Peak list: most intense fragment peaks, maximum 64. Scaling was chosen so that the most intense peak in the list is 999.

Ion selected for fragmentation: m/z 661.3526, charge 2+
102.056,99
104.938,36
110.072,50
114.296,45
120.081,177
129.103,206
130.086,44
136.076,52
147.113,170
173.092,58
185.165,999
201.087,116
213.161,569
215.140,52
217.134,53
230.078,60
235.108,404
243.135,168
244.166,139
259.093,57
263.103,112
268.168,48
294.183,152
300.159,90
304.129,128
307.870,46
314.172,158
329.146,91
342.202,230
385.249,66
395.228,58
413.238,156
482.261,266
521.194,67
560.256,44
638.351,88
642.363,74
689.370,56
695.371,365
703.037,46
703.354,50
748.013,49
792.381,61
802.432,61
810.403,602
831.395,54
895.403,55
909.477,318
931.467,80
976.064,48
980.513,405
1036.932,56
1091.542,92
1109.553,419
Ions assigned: 147.113 y1 | 294.183 y2 | 395.228 y3 | 482.261 y4 | 638.351 y6 | 695.371 y7 | 810.403 y8 | 909.477 y9 | 980.513 y10 | 1109.553 y11 | 213.161 b2 | 342.202 b3 | 413.238 b4 | 129.103 y1-H2O | 130.086 y1-NH3 | 792.381 y8-H2O | 1091.542 y11-H2O | 185.165 a2 | 173.092 int(EA-CO) | 201.087 int(EA) | 215.140 int(LE-CO) | 230.078 int(DGG) | 243.135 int(LE) | 300.159 int(EAV) | 314.172 int(LEA) | 329.146 int(VDGG) | 102.056 immonium E | 120.081 immonium F
Rank 1: VLEAVDGGVSTFK (confidence 99%)
PTMs: none
Chemical formula: C59H96N14O20
Mass error: -1.4 ppm
Explained intensity: 76%
Cleavages seen: 10 of 12
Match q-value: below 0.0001
Observed mass: 1320.691 Da
Order not shown by the fragments: V1-L2, G8-V9

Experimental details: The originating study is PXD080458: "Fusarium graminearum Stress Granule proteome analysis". The sample was sourced from Fusarium graminearum. Recorded for this sample: extract: stress granule-enriched fraction. The peptides come from proteins digested with trypsin. Spectra from Q Exactive.